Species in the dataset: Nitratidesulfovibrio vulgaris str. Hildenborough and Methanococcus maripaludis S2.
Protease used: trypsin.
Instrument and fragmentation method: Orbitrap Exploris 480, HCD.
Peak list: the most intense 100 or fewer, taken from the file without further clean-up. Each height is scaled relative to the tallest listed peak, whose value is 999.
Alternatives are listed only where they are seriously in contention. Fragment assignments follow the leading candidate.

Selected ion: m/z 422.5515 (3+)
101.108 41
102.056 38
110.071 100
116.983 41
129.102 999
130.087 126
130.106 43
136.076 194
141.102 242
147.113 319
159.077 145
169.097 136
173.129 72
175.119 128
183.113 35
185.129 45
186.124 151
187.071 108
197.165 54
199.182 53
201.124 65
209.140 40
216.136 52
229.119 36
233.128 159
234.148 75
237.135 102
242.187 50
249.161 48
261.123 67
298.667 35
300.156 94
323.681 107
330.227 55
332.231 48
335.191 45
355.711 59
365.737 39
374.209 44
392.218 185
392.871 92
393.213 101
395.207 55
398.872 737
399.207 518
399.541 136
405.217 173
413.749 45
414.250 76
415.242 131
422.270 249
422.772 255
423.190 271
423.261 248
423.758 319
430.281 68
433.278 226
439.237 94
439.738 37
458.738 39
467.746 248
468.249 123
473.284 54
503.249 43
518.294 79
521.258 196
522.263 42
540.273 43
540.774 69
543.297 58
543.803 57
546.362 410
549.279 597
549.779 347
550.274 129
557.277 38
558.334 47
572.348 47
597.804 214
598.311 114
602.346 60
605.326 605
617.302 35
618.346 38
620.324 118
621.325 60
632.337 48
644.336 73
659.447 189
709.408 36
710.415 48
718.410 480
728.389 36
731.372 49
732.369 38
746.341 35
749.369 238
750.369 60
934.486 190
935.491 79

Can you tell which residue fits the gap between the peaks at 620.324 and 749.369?
That is a gap of 129.045, so it matches glutamate (E) (residue mass 129.043).

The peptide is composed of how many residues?
The peptide is 12 residues long.

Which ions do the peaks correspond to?
y1+ +K 147.113, y2+ +S 234.148, y3+ +T 335.191, y4+ +G 392.218, y5+ +E 521.258, y6+ +V 620.324, y7+ +E 749.369, y8++ +K 439.237, y9+ +G 934.486, y9++ 467.746, y10++ +Y 549.279, y11++ +P 597.804, y11+++ 398.872, b2+ +AP 169.097, y1-H2O+ 129.102, y1-NH3+ 130.087, y2-H2O+ 216.136, y4-H2O+ 374.209, y5-H2O+ 503.249, y9-H2O++ 458.738, y10-H2O++ 540.273, a2+ 141.102, immonium K 101.108, immonium E 102.056, immonium Y 136.076, y1-H2O+ iso1 130.106, y11+++ iso1 399.207, y11+++ iso2 399.541, y8++ iso1 439.738, y9++ iso1 468.249, y5+ iso1 522.263, y10++ iso1 549.779, y11++ iso1 598.311, y6+ iso1 621.325, y7+ iso1 750.369, y9+ iso1 935.491

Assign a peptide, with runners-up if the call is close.
1. APYGKEVEGTSK, 99%